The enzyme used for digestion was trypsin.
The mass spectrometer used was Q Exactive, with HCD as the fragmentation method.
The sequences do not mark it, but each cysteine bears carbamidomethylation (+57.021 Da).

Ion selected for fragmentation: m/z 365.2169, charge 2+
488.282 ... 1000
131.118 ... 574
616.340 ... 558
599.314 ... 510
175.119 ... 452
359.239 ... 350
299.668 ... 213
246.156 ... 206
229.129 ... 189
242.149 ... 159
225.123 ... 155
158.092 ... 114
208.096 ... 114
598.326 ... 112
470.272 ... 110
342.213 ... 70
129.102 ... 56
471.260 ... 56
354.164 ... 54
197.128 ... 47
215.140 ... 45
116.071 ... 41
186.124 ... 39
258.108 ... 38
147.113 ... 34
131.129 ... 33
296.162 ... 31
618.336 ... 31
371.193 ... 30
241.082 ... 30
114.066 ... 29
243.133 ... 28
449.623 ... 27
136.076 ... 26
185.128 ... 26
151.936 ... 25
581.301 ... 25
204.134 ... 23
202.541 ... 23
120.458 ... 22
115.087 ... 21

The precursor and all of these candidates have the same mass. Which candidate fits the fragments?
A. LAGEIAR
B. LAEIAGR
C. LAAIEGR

The answer is A.

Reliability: 98%
Peak assignments:
158.09	y1-NH3
175.12	y1
185.13	b2
215.14	internal EI-CO
225.12	internal EI-H2O
229.13	y2-NH3
242.15	b3
243.13	internal EI
246.16	y2
258.11	internal AGE
299.67	y6-H2O++
342.21	y3-NH3
359.24	y3
371.19	b4
470.27	y4-H2O
471.26	y4-NH3
488.28	y4
598.33	y6-H2O
599.31	y6-NH3
616.34	y6